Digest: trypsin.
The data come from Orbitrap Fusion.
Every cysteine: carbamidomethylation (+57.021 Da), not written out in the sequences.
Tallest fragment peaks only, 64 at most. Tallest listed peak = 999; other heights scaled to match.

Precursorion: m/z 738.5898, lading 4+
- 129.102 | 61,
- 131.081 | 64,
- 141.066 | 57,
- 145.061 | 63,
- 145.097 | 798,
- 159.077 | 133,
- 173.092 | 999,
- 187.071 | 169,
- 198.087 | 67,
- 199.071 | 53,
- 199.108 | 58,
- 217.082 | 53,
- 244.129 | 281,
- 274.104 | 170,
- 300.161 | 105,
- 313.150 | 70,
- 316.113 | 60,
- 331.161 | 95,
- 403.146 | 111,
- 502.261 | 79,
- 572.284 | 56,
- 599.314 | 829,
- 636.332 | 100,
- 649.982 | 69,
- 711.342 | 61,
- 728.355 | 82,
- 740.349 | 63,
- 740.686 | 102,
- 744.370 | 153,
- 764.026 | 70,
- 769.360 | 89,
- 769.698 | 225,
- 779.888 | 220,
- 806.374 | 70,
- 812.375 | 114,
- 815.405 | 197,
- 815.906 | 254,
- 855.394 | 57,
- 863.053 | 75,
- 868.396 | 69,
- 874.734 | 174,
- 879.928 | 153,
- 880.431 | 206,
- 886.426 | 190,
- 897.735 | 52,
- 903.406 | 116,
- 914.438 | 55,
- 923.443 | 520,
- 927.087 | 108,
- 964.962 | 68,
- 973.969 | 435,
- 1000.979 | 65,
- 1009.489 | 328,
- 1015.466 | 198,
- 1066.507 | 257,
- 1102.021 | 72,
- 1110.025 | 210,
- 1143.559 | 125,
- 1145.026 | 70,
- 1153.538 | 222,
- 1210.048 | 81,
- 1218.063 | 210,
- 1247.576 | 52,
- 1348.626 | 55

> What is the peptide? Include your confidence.
TAASGEESSNATSEAASEKKEGTEPPTER - 99%

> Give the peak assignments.
y4 at 502.26, y5 at 599.31, y5(2+) at 300.16, y6 at 728.36, y8 at 886.43, y9 at 1015.47, y10 at 1143.56, y10(2+) at 572.28, y11(2+) at 636.33, y13(2+) at 744.37, y14(2+) at 779.89, y15(2+) at 815.41, y16(2+) at 879.93, y17(2+) at 923.44, y18(2+) at 973.97, y19(2+) at 1009.49, y20(2+) at 1066.51, y20(3+) at 711.34, y21(2+) at 1110.03, y21(3+) at 740.35, y22(2+) at 1153.54, y22(3+) at 769.36, y23(2+) at 1218.06, y23(3+) at 812.38, y24(3+) at 855.39, y26(3+) at 903.41, y27(3+) at 927.09, b2 at 173.09, b3 at 244.13, b4 at 331.16, y17-H2O(2+) at 914.44, y18-H2O(2+) at 964.96, y19-NH3(2+) at 1000.98, y22-NH3(2+) at 1145.03, b4-H2O at 313.15, a2 at 145.10, internal AS-CO at 131.08, internal AS-H2O at 141.07, internal SG at 145.06, internal AS at 159.08, internal GE at 187.07, internal ES-H2O at 199.07, internal PT at 199.11, internal ES at 217.08, internal SGE at 274.10, internal GEE at 316.11, internal SGEE at 403.15, y21(3+)+i at 740.69, y22(3+)+i at 769.70, y15(2+)+i at 815.91, y16(2+)+i at 880.43

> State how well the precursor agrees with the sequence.
Expected m/z 738.5892; deviation +0.9 ppm.

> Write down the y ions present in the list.
y4, y5, y6, y8, y9, y10, y11, y13, y14, y15, y16, y17, y18, y19, y20, y21, y22, y23, y24, y26 and y27.